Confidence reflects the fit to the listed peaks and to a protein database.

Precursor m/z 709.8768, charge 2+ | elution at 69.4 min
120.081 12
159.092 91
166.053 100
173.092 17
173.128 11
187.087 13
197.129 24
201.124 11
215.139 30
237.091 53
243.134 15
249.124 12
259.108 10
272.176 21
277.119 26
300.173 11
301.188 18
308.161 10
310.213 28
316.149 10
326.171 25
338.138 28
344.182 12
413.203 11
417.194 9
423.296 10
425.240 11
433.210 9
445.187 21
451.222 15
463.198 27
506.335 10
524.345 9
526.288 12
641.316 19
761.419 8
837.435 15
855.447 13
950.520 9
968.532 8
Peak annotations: [(166.053, "y1 +M(ox)"), (237.091, "y2 +A"), (338.138, "y3 +T"), (451.222, "y4 +I"), (243.134, "b2 +EL"), (344.182, "b3 +T"), (855.447, "b8"), (968.532, "b9 +I"), (173.092, "y2-CH4SO"), (433.210, "y4-H2O"), (326.171, "b3-H2O"), (425.240, "b4-H2O"), (641.316, "b6-H2O"), (837.435, "b8-H2O"), (950.520, "b9-H2O"), (215.139, "a2"), (173.128, "internal-TV-CO"), (197.129, "internal-PV"), (201.124, "internal-TV"), (310.213, "internal-PVI"), (316.149, "internal-TVD"), (413.203, "internal-VDTP"), (423.296, "internal-PVII"), (524.345, "internal-PVIIT")]
Peptide call: ELTVDTPVIITAM(ox)
Assignment confidence: firm, 99%
Molecular formula: C62H107N13O22S; Theoretical neutral mass: 1417.7374 Da; Precursor mass error: +1.1 ppm; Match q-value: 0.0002; Observed mass: 1417.739 Da; Cleavage: one end was not made by the enzyme; Order taken from the database: E1-L2, V4-V8

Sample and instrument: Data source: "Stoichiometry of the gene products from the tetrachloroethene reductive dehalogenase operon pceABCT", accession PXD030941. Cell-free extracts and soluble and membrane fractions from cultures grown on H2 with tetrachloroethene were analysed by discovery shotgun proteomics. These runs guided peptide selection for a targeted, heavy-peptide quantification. Proteolysis: trypsin. Source instrument: Orbitrap Exploris 480.